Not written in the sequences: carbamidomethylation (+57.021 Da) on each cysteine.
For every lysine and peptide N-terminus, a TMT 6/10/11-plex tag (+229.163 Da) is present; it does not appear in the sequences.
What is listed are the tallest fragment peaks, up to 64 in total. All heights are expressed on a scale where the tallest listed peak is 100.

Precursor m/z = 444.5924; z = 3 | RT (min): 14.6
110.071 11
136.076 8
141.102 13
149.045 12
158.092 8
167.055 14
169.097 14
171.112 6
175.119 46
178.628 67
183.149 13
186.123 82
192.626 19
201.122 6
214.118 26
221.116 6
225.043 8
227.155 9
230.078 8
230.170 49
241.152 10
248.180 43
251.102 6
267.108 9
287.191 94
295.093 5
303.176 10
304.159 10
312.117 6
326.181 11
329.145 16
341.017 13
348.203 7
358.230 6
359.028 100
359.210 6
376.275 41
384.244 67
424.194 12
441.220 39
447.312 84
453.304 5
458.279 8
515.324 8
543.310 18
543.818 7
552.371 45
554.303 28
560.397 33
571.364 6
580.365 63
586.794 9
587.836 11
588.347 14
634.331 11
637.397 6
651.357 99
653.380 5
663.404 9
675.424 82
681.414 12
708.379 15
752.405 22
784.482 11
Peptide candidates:
1) GPPVTPLHER (99%)
Elemental formula: C57[13C]4H99N16[15N]O16 | Calculated monoisotopic mass: 1330.7560 Da | Explained intensity: 42% | Bond coverage: 8 of 9 | Neutral mass: 1330.755 Da
Fragment annotation:
110.071: Imm-H
158.092: y1-NH3
175.119: y1
221.116: y3(2+)
230.170: tag ion
287.191: b1
304.159: y2
326.181: y5(2+)
348.203: internal-PLH
384.244: b2
424.194: y3-NH3
441.220: y3
453.304: a3
552.371: a4
554.303: y4
580.365: b4
634.331: y5-NH3
651.357: y5
663.404: b5-H2O
681.414: b5
752.405: y6

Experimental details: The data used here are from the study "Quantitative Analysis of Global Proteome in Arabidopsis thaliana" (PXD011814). Derived from Arabidopsis thaliana. Quantitative proteomics of Arabidopsis thaliana seedlings comparing the gr1 mutant with wild type. Samples were TMT 6-plex labelled, pooled and fractionated by high pH reverse-phase HPLC, so each run is one fraction of the mixed sample. Sample details: material: seedling. The proteins were cleaved with trypsin. Instrument and fragmentation method: Q Exactive, HCD.